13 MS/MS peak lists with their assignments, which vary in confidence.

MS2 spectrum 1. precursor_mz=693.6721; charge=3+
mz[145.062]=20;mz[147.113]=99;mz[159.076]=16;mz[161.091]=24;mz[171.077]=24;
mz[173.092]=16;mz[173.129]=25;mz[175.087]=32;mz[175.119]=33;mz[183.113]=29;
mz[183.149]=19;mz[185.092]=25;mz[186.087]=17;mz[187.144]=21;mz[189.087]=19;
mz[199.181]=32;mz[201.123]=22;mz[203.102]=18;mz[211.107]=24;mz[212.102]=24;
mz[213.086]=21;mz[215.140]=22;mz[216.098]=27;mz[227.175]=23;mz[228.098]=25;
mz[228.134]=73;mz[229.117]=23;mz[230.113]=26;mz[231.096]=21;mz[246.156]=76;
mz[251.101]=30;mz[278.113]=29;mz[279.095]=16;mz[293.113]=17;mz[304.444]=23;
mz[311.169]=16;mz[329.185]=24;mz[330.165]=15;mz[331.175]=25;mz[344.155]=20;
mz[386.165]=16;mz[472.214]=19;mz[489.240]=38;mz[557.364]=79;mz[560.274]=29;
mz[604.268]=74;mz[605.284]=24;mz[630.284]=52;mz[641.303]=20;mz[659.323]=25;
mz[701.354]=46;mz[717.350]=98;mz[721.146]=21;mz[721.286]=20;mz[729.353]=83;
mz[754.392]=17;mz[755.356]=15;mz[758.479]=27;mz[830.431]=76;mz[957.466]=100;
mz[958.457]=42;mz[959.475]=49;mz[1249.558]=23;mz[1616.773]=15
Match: RAE[Methyl]DGSVIDYELIDQDAR [55%] / RAED[Methyl]GSVIDYELIDQDAR [20%] / R[Methyl]AEDGSVIDYELIDQDAR [10%]
Organism: Homo sapiens; Observed mass: 2077.994 Da
Annotated peaks, assuming the first: {"y1": 175.119, "y2": 246.156, "y3-17": 344.155, "y4-17": 472.214, "y4": 489.240, "y5": 604.268, "b6": 630.284, "a7": 701.354, "y6": 717.350, "b7": 729.353, "y7": 830.431, "b9": 957.466, "y8": 959.475, "b11": 1249.558}

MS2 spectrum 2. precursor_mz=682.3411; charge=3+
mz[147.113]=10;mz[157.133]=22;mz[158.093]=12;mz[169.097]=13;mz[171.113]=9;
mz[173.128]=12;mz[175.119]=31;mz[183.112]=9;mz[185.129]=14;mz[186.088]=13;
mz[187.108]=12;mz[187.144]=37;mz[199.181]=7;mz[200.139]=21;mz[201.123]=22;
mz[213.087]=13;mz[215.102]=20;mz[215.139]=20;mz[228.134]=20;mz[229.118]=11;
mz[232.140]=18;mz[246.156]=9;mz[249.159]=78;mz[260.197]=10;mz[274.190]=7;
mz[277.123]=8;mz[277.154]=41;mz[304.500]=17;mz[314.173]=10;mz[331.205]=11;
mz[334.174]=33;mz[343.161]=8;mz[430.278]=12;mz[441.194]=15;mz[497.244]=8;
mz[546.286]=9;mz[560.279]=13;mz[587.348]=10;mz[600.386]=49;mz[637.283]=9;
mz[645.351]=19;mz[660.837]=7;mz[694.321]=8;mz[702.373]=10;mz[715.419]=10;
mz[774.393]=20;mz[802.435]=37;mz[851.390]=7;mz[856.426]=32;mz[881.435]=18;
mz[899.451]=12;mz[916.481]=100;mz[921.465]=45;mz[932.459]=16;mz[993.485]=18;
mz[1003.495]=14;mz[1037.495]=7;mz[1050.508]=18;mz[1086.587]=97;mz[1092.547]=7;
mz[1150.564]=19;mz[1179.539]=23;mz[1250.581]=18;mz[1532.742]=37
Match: VDINAPDVEVHGPDW[Trp->Kynurenin]HLK [35%]
Observed mass: 2044.001 Da
Annotated peaks: {"y1": 147.113, "a2": 187.108, "b2": 215.102, "y2": 260.197, "y8(2+)": 497.244, "y11(2+)": 660.837, "y7": 856.426, "y8": 993.485, "y9": 1092.547, "y13": 1532.742}

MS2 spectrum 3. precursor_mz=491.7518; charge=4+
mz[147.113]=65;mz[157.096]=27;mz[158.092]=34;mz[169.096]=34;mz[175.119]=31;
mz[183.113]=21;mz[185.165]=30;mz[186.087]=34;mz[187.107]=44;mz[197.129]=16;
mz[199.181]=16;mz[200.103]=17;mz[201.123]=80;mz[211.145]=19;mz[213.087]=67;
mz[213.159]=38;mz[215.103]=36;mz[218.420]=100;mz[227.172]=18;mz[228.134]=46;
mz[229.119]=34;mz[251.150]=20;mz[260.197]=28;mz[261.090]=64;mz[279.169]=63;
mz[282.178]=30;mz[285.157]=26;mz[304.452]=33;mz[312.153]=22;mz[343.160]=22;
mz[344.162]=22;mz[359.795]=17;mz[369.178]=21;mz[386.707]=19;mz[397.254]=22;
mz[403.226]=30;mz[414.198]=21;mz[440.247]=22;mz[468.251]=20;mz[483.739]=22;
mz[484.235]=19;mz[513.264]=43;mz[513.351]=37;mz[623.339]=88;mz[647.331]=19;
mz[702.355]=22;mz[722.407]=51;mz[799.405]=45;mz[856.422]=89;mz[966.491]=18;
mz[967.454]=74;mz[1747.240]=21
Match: VDINAPDVGVQGPDW[Trp->Kynurenin]HLK [40%]
Observed mass: 1962.978 Da
Annotated peaks: {"y1": 147.113, "a2": 187.107, "b2": 215.103, "y2": 260.197, "GVQ internal": 285.157, "PDV internal": 312.153, "DIN internal": 343.160, "PDVG internal": 369.178, "y3": 397.254, "DINA internal": 414.198, "y8-18(2+)": 483.739, "y8-17(2+)": 484.235, "b5": 513.264, "y5": 702.355, "y6": 799.405, "y7": 856.422, "y8-18": 966.491, "y8-17": 967.454}

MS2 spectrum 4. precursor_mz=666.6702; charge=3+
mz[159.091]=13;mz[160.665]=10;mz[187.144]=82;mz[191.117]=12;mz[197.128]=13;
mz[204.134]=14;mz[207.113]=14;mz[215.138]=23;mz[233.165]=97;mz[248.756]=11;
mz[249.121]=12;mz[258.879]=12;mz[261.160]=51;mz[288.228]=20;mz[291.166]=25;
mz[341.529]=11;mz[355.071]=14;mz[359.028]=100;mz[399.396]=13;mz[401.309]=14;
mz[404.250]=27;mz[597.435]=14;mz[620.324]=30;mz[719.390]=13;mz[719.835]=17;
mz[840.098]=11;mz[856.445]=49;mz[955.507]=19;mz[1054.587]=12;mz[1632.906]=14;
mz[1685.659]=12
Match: IFASFNDTFVHVTDLSGK [90%]
Intensity explained: 43%; Organism: Homo sapiens; Observed mass: 1996.989 Da
Annotated peaks: {"y2": 204.134, "a2": 233.165, "TF internal": 249.121, "b2": 261.160, "y3": 291.166, "y4": 404.250, "y6": 620.324, "y7": 719.390, "y8": 856.445, "y9": 955.507}

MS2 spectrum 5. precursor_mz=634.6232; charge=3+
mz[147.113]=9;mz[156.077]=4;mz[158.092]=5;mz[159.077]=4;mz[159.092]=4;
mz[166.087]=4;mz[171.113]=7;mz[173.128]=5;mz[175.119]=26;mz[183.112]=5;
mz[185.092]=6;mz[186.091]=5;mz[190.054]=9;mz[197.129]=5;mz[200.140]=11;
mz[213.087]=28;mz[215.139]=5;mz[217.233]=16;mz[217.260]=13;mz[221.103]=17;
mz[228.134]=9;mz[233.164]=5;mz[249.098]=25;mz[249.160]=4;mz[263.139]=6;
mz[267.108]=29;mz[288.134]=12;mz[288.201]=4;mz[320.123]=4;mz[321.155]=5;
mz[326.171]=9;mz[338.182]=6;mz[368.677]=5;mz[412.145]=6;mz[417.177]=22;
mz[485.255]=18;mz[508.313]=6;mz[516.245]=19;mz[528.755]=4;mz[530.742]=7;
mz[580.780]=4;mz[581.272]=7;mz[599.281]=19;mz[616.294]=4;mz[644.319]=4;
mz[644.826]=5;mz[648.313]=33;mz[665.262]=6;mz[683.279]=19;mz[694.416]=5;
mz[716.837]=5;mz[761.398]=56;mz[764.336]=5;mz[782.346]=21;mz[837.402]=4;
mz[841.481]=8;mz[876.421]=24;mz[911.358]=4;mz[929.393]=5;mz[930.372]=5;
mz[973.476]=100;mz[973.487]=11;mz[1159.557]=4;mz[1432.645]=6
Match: EHPW[Trp->Kynurenin]EVM[Oxidation]PDLYFYR [85%]
Intensity explained: 64%; Observed mass: 1900.848 Da
Annotated peaks: {"y1-17": 158.092, "immonium W": 159.092, "y1": 175.119, "PD-28 internal": 185.092, "PD internal": 213.087, "b2-18": 249.098, "b2": 267.108, "PW[Trp->Kynurenin] internal": 288.134, "W[Trp->Kynurenin]E internal": 320.123, "y2-17": 321.155, "PDL internal": 326.171, "y2": 338.182, "PW[Trp->Kynurenin]E internal": 417.177, "y3": 485.255, "PW[Trp->Kynurenin]EV internal": 516.245, "y4": 648.313, "b5-18": 665.262, "b5": 683.279, "y5": 761.398, "b6-18": 764.336, "b6": 782.346, "y6": 876.421, "y7": 973.476}

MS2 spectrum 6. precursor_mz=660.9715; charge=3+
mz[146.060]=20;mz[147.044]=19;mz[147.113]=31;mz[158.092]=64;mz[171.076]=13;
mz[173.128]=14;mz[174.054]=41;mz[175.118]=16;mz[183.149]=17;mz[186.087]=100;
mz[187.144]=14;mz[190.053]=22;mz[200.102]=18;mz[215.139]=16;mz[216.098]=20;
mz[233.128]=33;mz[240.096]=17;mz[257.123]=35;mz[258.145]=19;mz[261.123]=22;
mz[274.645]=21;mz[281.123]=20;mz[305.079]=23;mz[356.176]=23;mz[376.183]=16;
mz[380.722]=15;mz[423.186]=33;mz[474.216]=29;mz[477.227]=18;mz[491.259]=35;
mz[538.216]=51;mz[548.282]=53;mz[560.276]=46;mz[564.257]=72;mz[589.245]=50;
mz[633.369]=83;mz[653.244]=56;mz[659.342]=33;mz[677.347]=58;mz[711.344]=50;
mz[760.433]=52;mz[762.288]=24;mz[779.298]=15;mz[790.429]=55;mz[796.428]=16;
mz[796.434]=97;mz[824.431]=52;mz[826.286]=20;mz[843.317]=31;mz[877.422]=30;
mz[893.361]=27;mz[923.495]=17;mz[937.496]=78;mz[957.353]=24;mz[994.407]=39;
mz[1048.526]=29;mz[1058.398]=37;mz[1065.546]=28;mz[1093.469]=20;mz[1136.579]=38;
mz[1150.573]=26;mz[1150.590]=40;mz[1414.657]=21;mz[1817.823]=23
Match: YPIEHGIITNW[Trp->Kynurenin]DDM[Oxidation]EK [90%]
Intensity explained: 26%; Observed mass: 1979.893 Da
Annotated peaks: {"y1": 147.113, "a2": 233.128, "y2-18": 258.145, "b2": 261.123, "y3": 423.186, "y4-64": 474.216, "y4": 538.216, "y5-64": 589.245, "y5": 653.244, "y6-17": 826.286, "y6": 843.317, "y7-64": 893.361, "b8": 923.495, "y7": 957.353, "y8-64": 994.407, "y8": 1058.398, "y12-64": 1414.657, "y15": 1817.823}

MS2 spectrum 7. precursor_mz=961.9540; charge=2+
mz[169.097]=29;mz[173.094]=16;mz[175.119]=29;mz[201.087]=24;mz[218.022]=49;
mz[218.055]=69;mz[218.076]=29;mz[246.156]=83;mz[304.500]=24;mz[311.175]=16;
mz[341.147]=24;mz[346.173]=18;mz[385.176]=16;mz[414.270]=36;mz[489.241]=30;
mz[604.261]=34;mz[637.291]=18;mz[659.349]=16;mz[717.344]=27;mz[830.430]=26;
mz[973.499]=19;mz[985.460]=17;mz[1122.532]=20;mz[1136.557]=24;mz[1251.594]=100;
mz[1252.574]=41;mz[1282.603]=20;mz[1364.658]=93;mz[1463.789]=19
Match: AEDGSVIDYE[Methyl]LIDQDAR [90%]
Intensity explained: 52%; Organism: Homo sapiens; Observed mass: 1921.893 Da
Annotated peaks: {"a2": 173.094, "y1": 175.119, "b2": 201.087, "y2": 246.156, "y4": 489.241, "y5": 604.261, "y6": 717.344, "y7": 830.430, "y8": 973.499, "y9": 1136.557, "y10": 1251.594, "y11": 1364.658}

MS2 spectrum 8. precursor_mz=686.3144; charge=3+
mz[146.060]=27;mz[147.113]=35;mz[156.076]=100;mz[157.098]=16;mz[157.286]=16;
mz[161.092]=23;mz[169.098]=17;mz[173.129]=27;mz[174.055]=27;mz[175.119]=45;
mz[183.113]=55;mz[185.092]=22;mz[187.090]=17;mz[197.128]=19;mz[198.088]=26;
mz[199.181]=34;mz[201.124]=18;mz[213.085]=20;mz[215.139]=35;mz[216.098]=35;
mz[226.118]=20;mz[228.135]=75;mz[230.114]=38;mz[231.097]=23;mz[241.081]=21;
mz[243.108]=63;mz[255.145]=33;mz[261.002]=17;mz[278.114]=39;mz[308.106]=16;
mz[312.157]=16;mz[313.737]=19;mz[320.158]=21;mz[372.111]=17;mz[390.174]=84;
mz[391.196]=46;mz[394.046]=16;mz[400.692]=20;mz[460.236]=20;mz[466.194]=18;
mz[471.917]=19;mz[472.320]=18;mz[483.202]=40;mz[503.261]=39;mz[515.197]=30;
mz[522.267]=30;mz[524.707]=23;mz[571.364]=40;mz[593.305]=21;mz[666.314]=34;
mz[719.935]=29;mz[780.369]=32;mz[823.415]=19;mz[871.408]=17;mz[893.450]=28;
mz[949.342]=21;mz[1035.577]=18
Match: EENKSDM[Oxidation]NTVLNYIFSH [90%]
Intensity explained: 26%; Organism: Homo sapiens; Observed mass: 2055.921 Da
Annotated peaks: {"y1": 156.076, "a2": 231.097, "b2-18": 241.081, "y2": 243.108, "y3": 390.174, "LNY internal": 391.196, "y4": 503.261, "y6": 780.369, "y7": 893.450}

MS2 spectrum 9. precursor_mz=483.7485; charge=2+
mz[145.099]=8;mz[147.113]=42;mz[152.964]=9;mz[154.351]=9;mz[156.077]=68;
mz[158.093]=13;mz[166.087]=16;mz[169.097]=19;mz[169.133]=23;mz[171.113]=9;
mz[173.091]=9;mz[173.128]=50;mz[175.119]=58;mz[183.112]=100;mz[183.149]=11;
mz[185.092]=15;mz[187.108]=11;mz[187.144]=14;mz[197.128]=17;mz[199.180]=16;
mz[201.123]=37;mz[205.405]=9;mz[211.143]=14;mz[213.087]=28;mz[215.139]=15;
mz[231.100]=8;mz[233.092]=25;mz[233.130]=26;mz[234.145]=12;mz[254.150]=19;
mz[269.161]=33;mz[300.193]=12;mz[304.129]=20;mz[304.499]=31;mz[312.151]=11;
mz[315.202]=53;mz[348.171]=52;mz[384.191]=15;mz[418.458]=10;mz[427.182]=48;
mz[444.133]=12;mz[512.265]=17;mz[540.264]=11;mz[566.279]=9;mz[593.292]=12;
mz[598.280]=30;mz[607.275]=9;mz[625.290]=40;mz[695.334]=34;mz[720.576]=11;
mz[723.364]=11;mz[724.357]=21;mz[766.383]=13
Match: VTAPDVDLH [99%]
Intensity explained: 44%; Organism: Homo sapiens; Observed mass: 965.482 Da
Annotated peaks: {"y1": 156.077, "a2": 173.128, "b2-18": 183.112, "b2": 201.123, "y4-18(2+)": 233.130, "b3-18": 254.150, "y2": 269.161, "y6(2+)": 348.171, "y3": 384.191, "PDVD internal": 427.182, "PDVDL internal": 540.264, "y5": 598.280, "y6": 695.334, "y7": 766.383}

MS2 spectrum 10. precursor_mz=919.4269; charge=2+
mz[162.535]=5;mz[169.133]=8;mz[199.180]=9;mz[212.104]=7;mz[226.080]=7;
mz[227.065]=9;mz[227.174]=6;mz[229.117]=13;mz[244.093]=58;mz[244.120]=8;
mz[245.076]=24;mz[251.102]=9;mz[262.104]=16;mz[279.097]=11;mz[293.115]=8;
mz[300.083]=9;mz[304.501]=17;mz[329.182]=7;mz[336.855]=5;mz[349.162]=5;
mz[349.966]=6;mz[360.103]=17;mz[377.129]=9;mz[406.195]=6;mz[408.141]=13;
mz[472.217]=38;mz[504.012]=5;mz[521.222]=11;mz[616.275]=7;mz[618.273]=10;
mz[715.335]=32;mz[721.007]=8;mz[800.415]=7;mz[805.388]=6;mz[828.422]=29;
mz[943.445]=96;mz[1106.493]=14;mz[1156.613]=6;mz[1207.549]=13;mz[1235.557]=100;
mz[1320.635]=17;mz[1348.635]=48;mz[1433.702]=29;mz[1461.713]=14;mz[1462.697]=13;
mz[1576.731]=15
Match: RAEDGSVIDYELIDQD [99%]
Intensity explained: 79%; Observed mass: 1836.839 Da
Annotated peaks: {"LI-28 internal": 199.180, "LI internal": 227.174, "ID internal": 229.117, "y2-18": 244.093, "y2-17": 245.076, "DY-28 internal": 251.102, "y2": 262.104, "DY internal": 279.097, "YE internal": 293.115, "y3-17": 360.103, "y3": 377.129, "b8-17(2+)": 406.195, "DYE internal": 408.141, "b4": 472.217, "IDYE internal": 521.222, "b6": 616.275, "b11(2+)": 618.273, "b7": 715.335, "b8": 828.422, "b9": 943.445, "b10": 1106.493, "a11": 1207.549, "b11": 1235.557, "a12": 1320.635, "b12": 1348.635, "b13": 1461.713, "b14": 1576.731}

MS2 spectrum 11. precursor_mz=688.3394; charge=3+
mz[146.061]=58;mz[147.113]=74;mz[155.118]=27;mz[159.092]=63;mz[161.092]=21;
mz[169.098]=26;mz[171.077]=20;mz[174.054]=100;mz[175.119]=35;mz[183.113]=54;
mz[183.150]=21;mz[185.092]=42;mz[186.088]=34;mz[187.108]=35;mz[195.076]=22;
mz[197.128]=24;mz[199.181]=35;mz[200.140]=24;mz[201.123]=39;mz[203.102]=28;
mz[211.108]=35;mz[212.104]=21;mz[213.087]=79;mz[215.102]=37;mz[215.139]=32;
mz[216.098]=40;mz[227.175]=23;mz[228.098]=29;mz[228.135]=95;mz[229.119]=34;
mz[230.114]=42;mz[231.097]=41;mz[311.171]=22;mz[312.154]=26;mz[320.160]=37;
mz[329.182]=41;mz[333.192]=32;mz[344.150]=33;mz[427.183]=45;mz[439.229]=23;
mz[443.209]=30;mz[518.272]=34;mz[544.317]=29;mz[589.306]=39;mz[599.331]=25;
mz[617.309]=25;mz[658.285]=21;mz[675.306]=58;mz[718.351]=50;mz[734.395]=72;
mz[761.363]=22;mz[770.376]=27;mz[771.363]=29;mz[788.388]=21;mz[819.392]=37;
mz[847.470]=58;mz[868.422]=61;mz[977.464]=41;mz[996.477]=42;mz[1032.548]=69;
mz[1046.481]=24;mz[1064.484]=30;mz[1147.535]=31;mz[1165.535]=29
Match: VDIDVPDVDVQGPDW[Oxidation]HLK [35%]
Observed mass: 2061.996 Da
Annotated peaks: {"y1": 147.113, "immonium W": 159.092, "a2": 187.108, "b2": 215.102, "b4": 443.209, "y4": 599.331, "y13(2+)": 761.363, "y7": 868.422, "y8": 996.477}

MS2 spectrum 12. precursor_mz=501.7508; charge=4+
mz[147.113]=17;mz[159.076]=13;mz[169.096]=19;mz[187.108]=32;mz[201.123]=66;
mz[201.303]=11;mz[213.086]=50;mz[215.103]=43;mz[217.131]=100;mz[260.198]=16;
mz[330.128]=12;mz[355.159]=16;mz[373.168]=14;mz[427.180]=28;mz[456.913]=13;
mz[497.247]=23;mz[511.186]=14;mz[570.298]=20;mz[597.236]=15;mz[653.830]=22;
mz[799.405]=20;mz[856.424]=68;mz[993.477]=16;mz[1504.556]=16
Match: VDISAPDVDVHGPDW[Trp->Kynurenin]HLK [35%]
Observed mass: 2002.974 Da
Annotated peaks: {"y1": 147.113, "SA internal": 159.076, "AP internal": 169.096, "a2": 187.108, "IS internal": 201.123, "PD internal": 213.086, "b2": 215.103, "y2": 260.198, "DVD internal": 330.128, "PDVD internal": 427.180, "y8(2+)": 497.247, "y4-17": 570.298, "y11(2+)": 653.830, "y6": 799.405, "y7": 856.424, "y8": 993.477}

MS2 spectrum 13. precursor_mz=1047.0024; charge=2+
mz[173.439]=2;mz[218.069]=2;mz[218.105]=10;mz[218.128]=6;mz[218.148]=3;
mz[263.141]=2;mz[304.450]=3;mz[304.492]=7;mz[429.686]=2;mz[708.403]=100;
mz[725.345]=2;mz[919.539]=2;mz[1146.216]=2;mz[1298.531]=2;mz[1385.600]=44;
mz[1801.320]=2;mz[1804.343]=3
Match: unidentified
Observed mass: 2091.990 Da

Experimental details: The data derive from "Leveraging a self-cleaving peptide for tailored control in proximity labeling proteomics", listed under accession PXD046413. Sample source (organism): Homo sapiens. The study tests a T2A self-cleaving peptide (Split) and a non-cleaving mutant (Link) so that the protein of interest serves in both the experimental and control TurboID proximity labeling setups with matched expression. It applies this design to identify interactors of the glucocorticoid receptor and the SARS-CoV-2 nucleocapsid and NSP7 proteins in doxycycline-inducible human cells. The digest was prepared with trypsin. MS used: Q Exactive HF. Peaks come from MaxQuant's processed lists, in which most multiply charged fragments are given as 1+.